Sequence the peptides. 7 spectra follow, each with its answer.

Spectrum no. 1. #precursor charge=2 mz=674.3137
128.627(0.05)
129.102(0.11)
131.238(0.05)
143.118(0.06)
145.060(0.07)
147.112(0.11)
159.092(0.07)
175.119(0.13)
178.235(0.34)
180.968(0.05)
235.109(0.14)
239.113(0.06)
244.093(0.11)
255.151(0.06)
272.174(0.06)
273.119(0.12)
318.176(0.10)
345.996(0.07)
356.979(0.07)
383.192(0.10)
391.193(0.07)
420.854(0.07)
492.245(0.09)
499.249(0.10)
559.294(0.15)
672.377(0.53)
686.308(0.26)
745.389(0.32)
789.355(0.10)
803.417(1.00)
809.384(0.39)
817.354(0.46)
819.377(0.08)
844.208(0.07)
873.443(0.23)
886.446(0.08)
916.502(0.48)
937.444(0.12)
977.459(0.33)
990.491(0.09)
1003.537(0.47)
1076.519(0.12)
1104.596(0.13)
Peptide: [-17.0265]-QEAVQGM[+15.9949]LTSER (good, 90%)
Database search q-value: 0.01; Species: Trichoplusia ni; Residues whose order the peaks leave open: Q1-V4, G6-L8, S10-E11
Annotation:
128.627(0.05) (?)
129.102(0.11) (?)
131.238(0.05) (?)
143.118(0.06) (?)
145.060(0.07) (?)
147.112(0.11) (?)
159.092(0.07) (?)
175.119(0.13) (y1)
178.235(0.34) (?)
180.968(0.05) (?)
235.109(0.14) (?)
239.113(0.06) (?)
244.093(0.11) (?)
255.151(0.06) (?)
272.174(0.06) (?)
273.119(0.12) (?)
318.176(0.10) (?)
345.996(0.07) (?)
356.979(0.07) (?)
383.192(0.10) (?)
391.193(0.07) (y3)
420.854(0.07) (?)
492.245(0.09) (y4)
499.249(0.10) (?)
559.294(0.15) (?)
672.377(0.53) (?)
686.308(0.26) (?)
745.389(0.32) (y7-CH4SO)
789.355(0.10) (?)
803.417(1.00) (?)
809.384(0.39) (y7)
817.354(0.46) (?)
819.377(0.08) (?)
844.208(0.07) (?)
873.443(0.23) (y8-CH4SO)
886.446(0.08) (?)
916.502(0.48) (?)
937.444(0.12) (y8)
977.459(0.33) (?)
990.491(0.09) (?)
1003.537(0.47) (?)
1076.519(0.12) (?)
1104.596(0.13) (?)

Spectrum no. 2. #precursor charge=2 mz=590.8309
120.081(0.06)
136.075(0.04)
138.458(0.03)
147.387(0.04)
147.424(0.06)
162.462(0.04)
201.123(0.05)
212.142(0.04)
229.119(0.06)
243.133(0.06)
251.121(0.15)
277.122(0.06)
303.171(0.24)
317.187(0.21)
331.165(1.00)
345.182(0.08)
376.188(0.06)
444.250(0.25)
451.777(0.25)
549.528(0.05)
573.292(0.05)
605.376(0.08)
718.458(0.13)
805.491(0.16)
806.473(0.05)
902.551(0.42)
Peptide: MFPSLGFLLR (good, 90%)
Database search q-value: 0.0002; Residues whose order the peaks leave open: M1-F2, G6-R10
Annotation:
120.081(0.06) (Imm-F)
136.075(0.04) (?)
138.458(0.03) (?)
147.387(0.04) (?)
147.424(0.06) (?)
162.462(0.04) (?)
201.123(0.05) (?)
212.142(0.04) (?)
229.119(0.06) (?)
243.133(0.06) (?)
251.121(0.15) (a2)
277.122(0.06) (?)
303.171(0.24) (?)
317.187(0.21) (?)
331.165(1.00) (?)
345.182(0.08) (?)
376.188(0.06) (?)
444.250(0.25) (?)
451.777(0.25) (y8++)
549.528(0.05) (?)
573.292(0.05) (?)
605.376(0.08) (y5)
718.458(0.13) (y6)
805.491(0.16) (y7)
806.473(0.05) (?)
902.551(0.42) (y8)

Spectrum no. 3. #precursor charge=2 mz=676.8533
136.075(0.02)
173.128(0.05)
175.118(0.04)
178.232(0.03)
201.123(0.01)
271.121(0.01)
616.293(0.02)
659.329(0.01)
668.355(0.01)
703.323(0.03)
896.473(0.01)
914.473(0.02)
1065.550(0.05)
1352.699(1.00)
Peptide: MRAEELLAYTR (good, 90%)
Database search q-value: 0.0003; Species: Trichoplusia ni; Residues whose order the peaks leave open: M1-R2, A3-A8, Y9-T10
Annotation:
136.075(0.02) (Imm-Y)
173.128(0.05) (?)
175.118(0.04) (y1)
178.232(0.03) (?)
201.123(0.01) (?)
271.121(0.01) (b2-NH3)
616.293(0.02) (?)
659.329(0.01) (?)
668.355(0.01) (?)
703.323(0.03) (?)
896.473(0.01) (b8-H2O)
914.473(0.02) (b8)
1065.550(0.05) (y9)
1352.699(1.00) (prec)

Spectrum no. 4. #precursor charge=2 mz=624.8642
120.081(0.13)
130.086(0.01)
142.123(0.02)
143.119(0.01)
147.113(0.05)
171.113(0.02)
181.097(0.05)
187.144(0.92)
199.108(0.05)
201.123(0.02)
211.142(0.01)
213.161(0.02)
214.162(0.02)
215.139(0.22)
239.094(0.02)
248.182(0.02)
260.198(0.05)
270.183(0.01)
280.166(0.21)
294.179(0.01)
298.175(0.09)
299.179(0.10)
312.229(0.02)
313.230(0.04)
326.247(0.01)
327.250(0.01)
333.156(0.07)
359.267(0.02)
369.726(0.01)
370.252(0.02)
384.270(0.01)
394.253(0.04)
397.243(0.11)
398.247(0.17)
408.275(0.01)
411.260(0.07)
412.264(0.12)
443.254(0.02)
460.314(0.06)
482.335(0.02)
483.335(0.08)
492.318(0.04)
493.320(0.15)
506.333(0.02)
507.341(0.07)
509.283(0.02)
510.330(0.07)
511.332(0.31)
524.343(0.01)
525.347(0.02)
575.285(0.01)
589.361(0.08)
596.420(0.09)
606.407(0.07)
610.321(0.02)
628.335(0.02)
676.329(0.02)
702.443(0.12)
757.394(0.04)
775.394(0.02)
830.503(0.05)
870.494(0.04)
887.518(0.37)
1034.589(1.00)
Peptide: TIFGQLETVLK (firm, 99%)
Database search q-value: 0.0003; Species: Trichoplusia ni; Residues whose order the peaks leave open: T1-I2
Annotation:
120.081(0.13) (Imm-F)
130.086(0.01) (y1-NH3)
142.123(0.02) (?)
143.119(0.01) (?)
147.113(0.05) (y1)
171.113(0.02) (?)
181.097(0.05) (?)
187.144(0.92) (a2)
199.108(0.05) (?)
201.123(0.02) (int(TV))
211.142(0.01) (?)
213.161(0.02) (int(VL))
214.162(0.02) (?)
215.139(0.22) (b2)
239.094(0.02) (?)
248.182(0.02) (?)
260.198(0.05) (y2)
270.183(0.01) (?)
280.166(0.21) (?)
294.179(0.01) (?)
298.175(0.09) (?)
299.179(0.10) (?)
312.229(0.02) (?)
313.230(0.04) (?)
326.247(0.01) (?)
327.250(0.01) (?)
333.156(0.07) (int(FGQ))
359.267(0.02) (y3)
369.726(0.01) (?)
370.252(0.02) (?)
384.270(0.01) (?)
394.253(0.04) (?)
397.243(0.11) (?)
398.247(0.17) (?)
408.275(0.01) (?)
411.260(0.07) (?)
412.264(0.12) (?)
443.254(0.02) (int(LETV))
460.314(0.06) (y4)
482.335(0.02) (?)
483.335(0.08) (?)
492.318(0.04) (?)
493.320(0.15) (?)
506.333(0.02) (?)
507.341(0.07) (?)
509.283(0.02) (y9-NH3++)
510.330(0.07) (?)
511.332(0.31) (?)
524.343(0.01) (?)
525.347(0.02) (?)
575.285(0.01) (?)
589.361(0.08) (y5)
596.420(0.09) (?)
606.407(0.07) (?)
610.321(0.02) (?)
628.335(0.02) (?)
676.329(0.02) (?)
702.443(0.12) (y6)
757.394(0.04) (?)
775.394(0.02) (?)
830.503(0.05) (y7)
870.494(0.04) (y8-NH3)
887.518(0.37) (y8)
1034.589(1.00) (y9)

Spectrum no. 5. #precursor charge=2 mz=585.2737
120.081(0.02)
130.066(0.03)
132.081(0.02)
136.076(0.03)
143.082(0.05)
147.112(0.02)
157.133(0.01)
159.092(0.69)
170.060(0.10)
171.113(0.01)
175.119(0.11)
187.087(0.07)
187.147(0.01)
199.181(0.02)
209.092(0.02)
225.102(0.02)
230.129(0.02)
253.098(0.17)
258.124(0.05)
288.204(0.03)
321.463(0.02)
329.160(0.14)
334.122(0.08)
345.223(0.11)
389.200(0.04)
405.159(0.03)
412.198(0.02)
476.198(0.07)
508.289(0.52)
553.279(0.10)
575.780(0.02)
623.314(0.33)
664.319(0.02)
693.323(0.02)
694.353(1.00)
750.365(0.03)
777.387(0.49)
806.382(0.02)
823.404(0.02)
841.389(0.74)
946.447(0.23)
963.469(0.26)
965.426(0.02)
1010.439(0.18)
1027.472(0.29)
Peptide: AAWM[+15.9949]ADYGIR (firm, 99%)
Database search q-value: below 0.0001; Species: Trichoplusia ni; Residues whose order the peaks leave open: none
Annotation:
120.081(0.02) (?)
130.066(0.03) (?)
132.081(0.02) (?)
136.076(0.03) (Imm-Y)
143.082(0.05) (b2)
147.112(0.02) (?)
157.133(0.01) (?)
159.092(0.69) (Imm-W)
170.060(0.10) (?)
171.113(0.01) (int(GI))
175.119(0.11) (y1)
187.087(0.07) (?)
187.147(0.01) (?)
199.181(0.02) (?)
209.092(0.02) (?)
225.102(0.02) (?)
230.129(0.02) (int(AW-CO))
253.098(0.17) (?)
258.124(0.05) (int(AW))
288.204(0.03) (y2)
321.463(0.02) (?)
329.160(0.14) (b3)
334.122(0.08) (int(WM[+15.9949]))
345.223(0.11) (y3)
389.200(0.04) (?)
405.159(0.03) (int(AWM[+15.9949]))
412.198(0.02) (b4-CH4SO)
476.198(0.07) (b4)
508.289(0.52) (y4)
553.279(0.10) (prec-CH4SO++)
575.780(0.02) (?)
623.314(0.33) (y5)
664.319(0.02) (?)
693.323(0.02) (?)
694.353(1.00) (y6)
750.365(0.03) (?)
777.387(0.49) (y7-CH4SO)
806.382(0.02) (?)
823.404(0.02) (?)
841.389(0.74) (y7)
946.447(0.23) (?)
963.469(0.26) (y8-CH4SO)
965.426(0.02) (?)
1010.439(0.18) (y8-NH3)
1027.472(0.29) (y8)

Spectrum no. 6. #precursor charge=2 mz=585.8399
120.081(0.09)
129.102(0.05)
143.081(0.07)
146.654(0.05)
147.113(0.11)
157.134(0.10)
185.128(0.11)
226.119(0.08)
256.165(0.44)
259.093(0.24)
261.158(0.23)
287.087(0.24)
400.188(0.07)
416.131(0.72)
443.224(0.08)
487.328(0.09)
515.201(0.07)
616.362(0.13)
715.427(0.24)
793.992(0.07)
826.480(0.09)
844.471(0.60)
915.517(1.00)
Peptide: AALAEVELLGGK (firm, 99%)
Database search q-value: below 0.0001; Species: Trichoplusia ni; Residues whose order the peaks leave open: none
Annotation:
120.081(0.09) (?)
129.102(0.05) (y1-H2O)
143.081(0.07) (b2)
146.654(0.05) (?)
147.113(0.11) (y1)
157.134(0.10) (int(AL-CO))
185.128(0.11) (int(AL))
226.119(0.08) (?)
256.165(0.44) (b3)
259.093(0.24) (?)
261.158(0.23) (y3)
287.087(0.24) (?)
400.188(0.07) (?)
416.131(0.72) (?)
443.224(0.08) (?)
487.328(0.09) (y5)
515.201(0.07) (?)
616.362(0.13) (y6)
715.427(0.24) (y7)
793.992(0.07) (?)
826.480(0.09) (y8-H2O)
844.471(0.60) (y8)
915.517(1.00) (y9)

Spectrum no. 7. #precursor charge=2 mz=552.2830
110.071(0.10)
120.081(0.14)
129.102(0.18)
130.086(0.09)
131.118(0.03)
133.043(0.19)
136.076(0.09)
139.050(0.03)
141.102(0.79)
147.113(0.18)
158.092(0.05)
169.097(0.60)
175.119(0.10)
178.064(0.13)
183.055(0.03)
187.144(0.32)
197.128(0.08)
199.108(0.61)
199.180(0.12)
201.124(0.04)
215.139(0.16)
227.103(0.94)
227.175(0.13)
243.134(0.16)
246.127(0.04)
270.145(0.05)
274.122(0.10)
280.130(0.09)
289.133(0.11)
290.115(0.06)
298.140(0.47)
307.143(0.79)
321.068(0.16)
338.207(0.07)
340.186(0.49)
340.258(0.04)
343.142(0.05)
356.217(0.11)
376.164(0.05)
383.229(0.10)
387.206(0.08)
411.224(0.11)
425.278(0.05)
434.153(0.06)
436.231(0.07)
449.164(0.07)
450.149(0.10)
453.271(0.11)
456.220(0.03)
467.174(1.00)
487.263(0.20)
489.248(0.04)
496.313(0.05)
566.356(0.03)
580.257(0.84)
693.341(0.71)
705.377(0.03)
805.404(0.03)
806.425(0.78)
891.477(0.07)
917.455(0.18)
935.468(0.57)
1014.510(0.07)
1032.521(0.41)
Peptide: APELLLC[+57.0215]C[+57.0215]K (firm, 99%)
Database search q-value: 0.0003; Residues whose order the peaks leave open: none
Annotation:
110.071(0.10) (?)
120.081(0.14) (?)
129.102(0.18) (y1-H2O)
130.086(0.09) (y1-NH3)
131.118(0.03) (?)
133.043(0.19) (Imm-C(cam))
136.076(0.09) (?)
139.050(0.03) (?)
141.102(0.79) (a2)
147.113(0.18) (y1)
158.092(0.05) (?)
169.097(0.60) (b2)
175.119(0.10) (?)
178.064(0.13) (?)
183.055(0.03) (?)
187.144(0.32) (?)
197.128(0.08) (?)
199.108(0.61) (int(PE-CO))
199.180(0.12) (int(LL-CO))
201.124(0.04) (?)
215.139(0.16) (int(EL-CO))
227.103(0.94) (int(PE))
227.175(0.13) (int(LL))
243.134(0.16) (int(EL))
246.127(0.04) (int(LC[+57.0215]-CO))
270.145(0.05) (a3)
274.122(0.10) (int(LC[+57.0215]))
280.130(0.09) (b3-H2O)
289.133(0.11) (y2-H2O)
290.115(0.06) (y2-NH3)
298.140(0.47) (b3)
307.143(0.79) (y2)
321.068(0.16) (int(C[+57.0215]C[+57.0215]))
338.207(0.07) (int(ELL-H2O))
340.186(0.49) (int(PEL))
340.258(0.04) (int(LLL))
343.142(0.05) (?)
356.217(0.11) (int(ELL))
376.164(0.05) (?)
383.229(0.10) (a4)
387.206(0.08) (int(LLC[+57.0215]))
411.224(0.11) (b4)
425.278(0.05) (?)
434.153(0.06) (int(LC[+57.0215]C[+57.0215]))
436.231(0.07) (?)
449.164(0.07) (y3-H2O)
450.149(0.10) (y3-NH3)
453.271(0.11) (int(PELL))
456.220(0.03) (?)
467.174(1.00) (y3)
487.263(0.20) (?)
489.248(0.04) (?)
496.313(0.05) (?)
566.356(0.03) (int(PELLL))
580.257(0.84) (y4)
693.341(0.71) (y5)
705.377(0.03) (?)
805.404(0.03) (?)
806.425(0.78) (y6)
891.477(0.07) (?)
917.455(0.18) (y7-H2O)
935.468(0.57) (y7)
1014.510(0.07) (y8-H2O)
1032.521(0.41) (y8)

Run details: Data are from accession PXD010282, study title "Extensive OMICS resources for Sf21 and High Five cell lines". The study covers Spodoptera frugiperda and Trichoplusia ni. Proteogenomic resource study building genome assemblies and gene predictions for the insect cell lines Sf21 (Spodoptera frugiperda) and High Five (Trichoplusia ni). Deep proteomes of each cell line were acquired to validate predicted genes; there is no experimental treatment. Protein digestion was performed with trypsin. Fragment m/z values are singly charged equivalents where a charge could be assigned, and as recorded otherwise.